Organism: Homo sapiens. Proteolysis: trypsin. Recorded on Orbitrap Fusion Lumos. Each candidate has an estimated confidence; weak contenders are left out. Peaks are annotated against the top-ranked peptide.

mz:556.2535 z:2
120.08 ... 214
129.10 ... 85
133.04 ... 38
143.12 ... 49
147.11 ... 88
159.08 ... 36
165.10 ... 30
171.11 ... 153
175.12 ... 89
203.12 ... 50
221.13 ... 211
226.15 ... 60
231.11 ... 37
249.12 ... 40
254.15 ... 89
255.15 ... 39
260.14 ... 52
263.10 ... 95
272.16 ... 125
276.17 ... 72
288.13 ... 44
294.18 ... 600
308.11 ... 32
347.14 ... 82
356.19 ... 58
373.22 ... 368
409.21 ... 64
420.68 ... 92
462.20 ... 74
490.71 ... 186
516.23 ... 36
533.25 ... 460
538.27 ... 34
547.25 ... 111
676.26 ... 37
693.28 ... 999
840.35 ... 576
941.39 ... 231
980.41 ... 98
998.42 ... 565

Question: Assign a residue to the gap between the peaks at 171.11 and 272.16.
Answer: Taking the difference yields 101.05, in agreement with threonine (T), residue mass 101.05.

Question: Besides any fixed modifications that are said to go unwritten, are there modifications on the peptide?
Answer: Yes, the following: carbamidomethylation on C5 and carbamidomethylation on C6.

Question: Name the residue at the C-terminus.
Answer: The residue is arginine (R).

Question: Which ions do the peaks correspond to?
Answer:
120.08 immonium F
133.04 immonium C(cam)
143.12 a2
159.08 internal-GT
171.11 b2
175.12 y1
221.13 internal-TF-CO
231.11 internal-TF-H2O
249.12 internal-TF
254.15 b3-H2O
272.16 b3
276.17 y2
308.11 internal-FC[Carbamidomethyl]
347.14 y5++
356.19 y3-NH3
373.22 y3
420.68 y6++
462.20 y7-H2O++
490.71 y8-H2O++
516.23 y4-NH3
533.25 y4
547.25 precursor-H2O++
676.26 y5-NH3
693.28 y5
840.35 y6
941.39 y7
980.41 y8-H2O
998.42 y8

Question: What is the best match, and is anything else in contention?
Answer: LGTFC[Carbamidomethyl]C[Carbamidomethyl]PTR
Confidence in the match: confident, 99%

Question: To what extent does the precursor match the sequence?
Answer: The m/z calculates to 556.2548, so the error is -2.3 ppm.

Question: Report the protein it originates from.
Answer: G-protein coupled receptor 143 (GPR143, P51810), residues 6 to 14.

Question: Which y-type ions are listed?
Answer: y1, y2, y3, y4, y5, y6, y7 and y8.

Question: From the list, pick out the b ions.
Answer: b2 and b3.